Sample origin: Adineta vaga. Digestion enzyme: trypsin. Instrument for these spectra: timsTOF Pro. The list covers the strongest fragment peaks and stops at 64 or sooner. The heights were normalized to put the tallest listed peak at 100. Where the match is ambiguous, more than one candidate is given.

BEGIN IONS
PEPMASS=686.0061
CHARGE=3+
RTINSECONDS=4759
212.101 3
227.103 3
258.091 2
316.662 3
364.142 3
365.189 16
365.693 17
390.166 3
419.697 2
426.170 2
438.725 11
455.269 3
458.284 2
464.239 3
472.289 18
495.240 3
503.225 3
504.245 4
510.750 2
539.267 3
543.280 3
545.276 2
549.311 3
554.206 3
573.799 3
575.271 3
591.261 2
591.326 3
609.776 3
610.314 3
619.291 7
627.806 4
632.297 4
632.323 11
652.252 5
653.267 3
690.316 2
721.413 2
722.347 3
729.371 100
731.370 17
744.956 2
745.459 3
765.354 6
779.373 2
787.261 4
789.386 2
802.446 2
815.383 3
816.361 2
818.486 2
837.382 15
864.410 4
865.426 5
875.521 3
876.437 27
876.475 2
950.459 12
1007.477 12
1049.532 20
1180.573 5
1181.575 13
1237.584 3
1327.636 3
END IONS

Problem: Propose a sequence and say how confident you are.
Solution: GKPEYFDLVMFPC(cam)PSIR
ID confidence: 0.99

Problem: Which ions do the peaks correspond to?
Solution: PE internal at 227.103, PC(cam) internal at 258.091, y5++ at 316.662, y6++ at 365.189, PEY internal at 390.166, y7++ at 438.725, y4-NH3 at 455.269, y4 at 472.289, y8-H2O++ at 495.240, y8++ at 504.245, y10++ at 610.314, y5 at 632.323, b6 at 722.347, y6 at 729.371, b7 at 837.382, y7 at 876.437, b8 at 950.459, y8 at 1007.477, b9 at 1049.532, b10 at 1180.573, b11 at 1327.636

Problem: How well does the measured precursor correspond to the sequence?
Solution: The mass error is +0.3 ppm, as the calculated m/z is 686.0059.